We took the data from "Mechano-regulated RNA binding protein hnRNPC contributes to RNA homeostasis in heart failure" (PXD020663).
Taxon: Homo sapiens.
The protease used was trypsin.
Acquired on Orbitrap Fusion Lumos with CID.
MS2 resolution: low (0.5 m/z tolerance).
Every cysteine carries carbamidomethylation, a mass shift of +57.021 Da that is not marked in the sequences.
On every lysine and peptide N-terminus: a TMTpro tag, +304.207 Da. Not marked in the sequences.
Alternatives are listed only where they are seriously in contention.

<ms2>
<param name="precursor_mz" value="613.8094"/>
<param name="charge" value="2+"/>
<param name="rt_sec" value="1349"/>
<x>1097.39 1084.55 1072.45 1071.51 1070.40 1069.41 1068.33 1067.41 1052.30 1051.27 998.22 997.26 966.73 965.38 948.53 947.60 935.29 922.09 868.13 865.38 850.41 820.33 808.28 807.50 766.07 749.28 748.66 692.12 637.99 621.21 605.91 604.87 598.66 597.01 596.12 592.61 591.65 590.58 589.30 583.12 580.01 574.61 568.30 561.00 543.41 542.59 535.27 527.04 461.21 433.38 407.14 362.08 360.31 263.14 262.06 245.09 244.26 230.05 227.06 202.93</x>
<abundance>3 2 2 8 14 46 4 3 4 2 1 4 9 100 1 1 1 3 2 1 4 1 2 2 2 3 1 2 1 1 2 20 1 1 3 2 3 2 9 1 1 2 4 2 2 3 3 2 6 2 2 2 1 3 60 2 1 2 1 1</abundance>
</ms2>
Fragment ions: 262.06 (y2); 461.21 (b2); 589.30 (b3); 604.87 (precursor-H2O 2+); 749.28 (b4); 850.41 (b5); 965.38 (b6); 1052.30 (b7)
Candidates:
1) GVQCTDSR - very strong, 99%
Modifications: only the fixed ones
Calculated monoisotopic mass: 1225.6046 Da
Precursor mass error: -0.3 ppm
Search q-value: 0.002
Precursor neutral mass: 1225.604 Da
Order not fixed by the main ion series: G1-V2